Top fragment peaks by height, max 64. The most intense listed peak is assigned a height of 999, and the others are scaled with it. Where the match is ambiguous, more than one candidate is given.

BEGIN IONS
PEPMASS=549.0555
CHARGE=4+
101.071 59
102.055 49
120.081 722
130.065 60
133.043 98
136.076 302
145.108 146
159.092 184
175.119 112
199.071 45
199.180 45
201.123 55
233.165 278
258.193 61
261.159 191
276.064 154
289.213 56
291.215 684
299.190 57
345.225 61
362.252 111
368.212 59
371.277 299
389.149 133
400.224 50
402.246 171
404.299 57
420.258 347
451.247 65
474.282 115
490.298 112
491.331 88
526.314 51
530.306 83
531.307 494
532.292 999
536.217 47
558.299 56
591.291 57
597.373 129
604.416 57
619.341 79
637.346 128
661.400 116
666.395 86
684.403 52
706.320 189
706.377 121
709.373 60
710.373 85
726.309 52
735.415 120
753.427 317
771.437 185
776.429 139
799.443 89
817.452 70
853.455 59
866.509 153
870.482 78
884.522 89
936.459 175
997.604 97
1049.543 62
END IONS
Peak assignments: 120.081 [immonium F] | 291.215 [y1] | 420.258 [y2] | 753.427 [b6-H2O] | 371.277 [b2] | 233.165 [int. LF-CO] | 261.159 [int. LF] | 771.437 [b6] | 936.459 [y6] | 402.246 [y2-H2O] | 276.064 [int. C(+57.02)D] | 866.509 [b7-H2O] | 145.108 [tag ion] | 776.429 [y5] | 389.149 [int. LC(+57.02)D] | 597.373 [b4] | 661.400 [y4] | 133.043 [immonium C(cam)] | 997.604 [b8] | 884.522 [b7] | 666.395 [b5-H2O] | 530.306 [y3-H2O] | 1049.543 [y7] | 258.193 [b1] | 101.071 [immonium Q] | 201.123 [int. SI] | 684.403 [b5] | 102.055 [immonium E] | 536.217 [int. FLC(+57.02)D]
Peptide call: (+144.10)-ILPESSILFLC(+57.02)DLQEK(+144.10) - 0.99
Theoretical neutral mass: 2192.2006 Da
Mass error: -3.5 ppm
Backbone bonds with an ion: 13 of 15
Measured neutral mass: 2192.193 Da
Residues whose order the peaks leave open: P3-E4, L13-Q14

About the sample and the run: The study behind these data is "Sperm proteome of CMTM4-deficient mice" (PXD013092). The specimen is from Mus musculus. Experimental condition: material: sperm; itraq mix: Cmtm4 knockout and wild type. The proteins underwent trypsin digestion. Measured on Q Exactive.